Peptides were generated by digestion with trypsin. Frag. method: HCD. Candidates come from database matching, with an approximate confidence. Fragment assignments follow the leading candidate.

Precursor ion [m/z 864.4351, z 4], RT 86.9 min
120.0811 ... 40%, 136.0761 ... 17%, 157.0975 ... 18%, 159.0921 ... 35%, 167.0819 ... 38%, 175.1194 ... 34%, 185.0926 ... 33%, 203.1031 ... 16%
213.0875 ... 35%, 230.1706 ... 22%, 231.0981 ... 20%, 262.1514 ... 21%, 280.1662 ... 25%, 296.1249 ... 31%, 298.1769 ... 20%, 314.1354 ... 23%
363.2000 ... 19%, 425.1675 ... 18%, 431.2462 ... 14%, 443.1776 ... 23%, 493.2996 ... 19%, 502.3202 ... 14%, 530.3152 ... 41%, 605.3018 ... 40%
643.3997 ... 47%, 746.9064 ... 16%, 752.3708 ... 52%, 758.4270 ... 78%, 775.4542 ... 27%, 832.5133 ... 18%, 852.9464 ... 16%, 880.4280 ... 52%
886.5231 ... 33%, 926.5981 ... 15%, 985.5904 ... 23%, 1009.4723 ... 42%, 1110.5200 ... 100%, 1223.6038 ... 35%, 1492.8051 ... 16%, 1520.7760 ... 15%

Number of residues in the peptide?
Its length is 28 residues.

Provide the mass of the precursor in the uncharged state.
Computed: 3453.711 Da. Method: (m/z − 1.00728) × 4.

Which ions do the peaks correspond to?
y9 at 1110.52, y7 at 880.43, y6 at 752.37, y8 at 1009.47, y5 at 605.30, imm(F) at 120.08, int(PS-H2O) at 167.08, imm(W) at 159.09, y10 at 1223.60, int(PD) at 213.09, y1 at 175.12, b6 at 886.52, int(PS) at 185.09, int(PDT-H2O) at 296.12, int(PSL-H2O) at 280.17, int(PDT) at 314.14, int(PDTE) at 443.18, b7 at 985.59, intact tag at 230.17, y2 at 262.15, int(PSL) at 298.18, int(TE) at 231.10, y3 at 363.20, b7 2+ at 493.30, int(PS-CO) at 157.10, b11 2+ at 746.91, b11 at 1492.81, b13 2+ at 852.95, int(TE-CO) at 203.10, y13 at 1520.78

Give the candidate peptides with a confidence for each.
1. SNVIDK[TMT6plex]VWSSFPDTEPSLITEQFNQTSR (confidence 99%)